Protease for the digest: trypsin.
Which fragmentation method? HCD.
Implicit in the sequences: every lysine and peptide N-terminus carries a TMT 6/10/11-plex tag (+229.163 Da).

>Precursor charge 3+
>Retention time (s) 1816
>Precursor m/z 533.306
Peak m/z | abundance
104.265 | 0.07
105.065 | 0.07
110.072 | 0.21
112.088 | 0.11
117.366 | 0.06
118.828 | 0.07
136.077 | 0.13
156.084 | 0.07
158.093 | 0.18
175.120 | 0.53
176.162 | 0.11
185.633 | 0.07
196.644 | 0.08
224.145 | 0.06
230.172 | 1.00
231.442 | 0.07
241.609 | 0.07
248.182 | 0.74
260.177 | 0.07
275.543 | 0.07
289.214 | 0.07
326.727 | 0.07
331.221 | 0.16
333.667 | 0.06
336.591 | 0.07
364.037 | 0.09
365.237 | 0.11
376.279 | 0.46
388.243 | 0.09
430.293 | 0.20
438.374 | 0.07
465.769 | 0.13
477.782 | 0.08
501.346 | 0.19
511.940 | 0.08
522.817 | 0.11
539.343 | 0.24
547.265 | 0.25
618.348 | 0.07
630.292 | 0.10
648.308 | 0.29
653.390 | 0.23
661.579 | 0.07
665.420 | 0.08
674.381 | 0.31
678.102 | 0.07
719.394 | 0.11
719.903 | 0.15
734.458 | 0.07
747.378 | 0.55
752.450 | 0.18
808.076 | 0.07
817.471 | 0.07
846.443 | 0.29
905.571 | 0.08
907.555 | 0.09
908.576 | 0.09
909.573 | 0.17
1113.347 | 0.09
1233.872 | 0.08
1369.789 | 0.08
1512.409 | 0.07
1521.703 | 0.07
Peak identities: 376.279 y1 +K, 539.343 y2 +Y, 653.390 y3 +N, 752.450 y4 +V, 547.265 b3 +DSD, 648.308 b4 +T, 747.378 b5 +V, 846.443 b6 +V, 618.348 y9-H2O 2+, 630.292 b4-H2O, 136.077 immonium Y, 230.172 whole tag
Rank 1: DSDTVVVNYK
Conf.: 99%
Chemical formula: C65[13C]8H118N14[15N]2O23 | Explained intensity: 38% | Bond coverage: 7 of 9 | Precursor neutral mass: 1596.896 Da | Order not fixed by the main ion series: D1-D3